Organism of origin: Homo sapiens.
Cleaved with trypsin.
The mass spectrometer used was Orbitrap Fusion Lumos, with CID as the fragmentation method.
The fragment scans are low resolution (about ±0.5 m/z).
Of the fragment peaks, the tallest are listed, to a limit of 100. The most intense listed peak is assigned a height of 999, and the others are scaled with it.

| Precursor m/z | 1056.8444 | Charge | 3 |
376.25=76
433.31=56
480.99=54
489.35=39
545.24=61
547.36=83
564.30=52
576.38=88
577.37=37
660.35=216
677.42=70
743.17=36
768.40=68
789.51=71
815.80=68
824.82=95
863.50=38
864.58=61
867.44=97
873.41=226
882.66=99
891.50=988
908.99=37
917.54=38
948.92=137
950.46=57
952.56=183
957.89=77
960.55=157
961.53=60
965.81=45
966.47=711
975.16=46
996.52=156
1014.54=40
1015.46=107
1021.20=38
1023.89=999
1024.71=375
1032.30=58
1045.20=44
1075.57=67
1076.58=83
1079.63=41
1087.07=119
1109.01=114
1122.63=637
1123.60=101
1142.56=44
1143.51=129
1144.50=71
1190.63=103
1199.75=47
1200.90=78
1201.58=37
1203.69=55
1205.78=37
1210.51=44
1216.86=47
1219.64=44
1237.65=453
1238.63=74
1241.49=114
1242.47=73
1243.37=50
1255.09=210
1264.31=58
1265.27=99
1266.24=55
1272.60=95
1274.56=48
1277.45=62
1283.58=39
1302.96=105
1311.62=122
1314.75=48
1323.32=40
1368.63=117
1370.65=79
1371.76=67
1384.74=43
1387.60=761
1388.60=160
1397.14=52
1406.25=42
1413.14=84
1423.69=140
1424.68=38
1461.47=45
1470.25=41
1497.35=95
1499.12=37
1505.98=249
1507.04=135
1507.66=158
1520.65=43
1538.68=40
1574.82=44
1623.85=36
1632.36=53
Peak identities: 376.25 y1, 433.31 y2, 547.36 y3, 660.35 y4, 789.51 y5, 952.56 y6, 1122.63 y8, 1237.65 y9, 1423.69 y11, 1538.68 y12, 891.50 y14++, 948.92 y15++, 1087.07 y17++, 1274.56 y20++, 1384.74 y22++, 1413.14 y23++, 564.30 b3, 768.40 b5, 867.44 b6, 996.52 b7, 1143.51 b8, 1272.60 b9, 1387.60 b10, 873.41 b13++, 908.99 b14++, 966.47 b15++, 1023.89 b16++, 1109.01 b18++, 1190.63 b19++, 1255.09 b20++, 1311.62 b21++, 1368.63 b22++, 1397.14 b23++, 1219.64 y9-H2O, 882.66 y14-H2O++, 1370.65 b10-NH3, 1123.60 y8 isotope, 1144.50 b8 isotope, 1238.63 y9 isotope, 1371.76 b10-NH3 isotope, 1388.60 b10 isotope, 1424.68 y11 isotope
ID: [+229.1629]-NGYGFVEFEDSRDADDAVYELNGK[+229.1629]
Match confidence: almost certain, 99%
Precursor error: +0.8 ppm
Explained intensity: 67%
Backbone bonds with an ion: 21 of 23
From protein: Serine/arginine-rich splicing factor 6 (SRSF6, Q13247)
Order taken from the database: S11-R12, A17-V18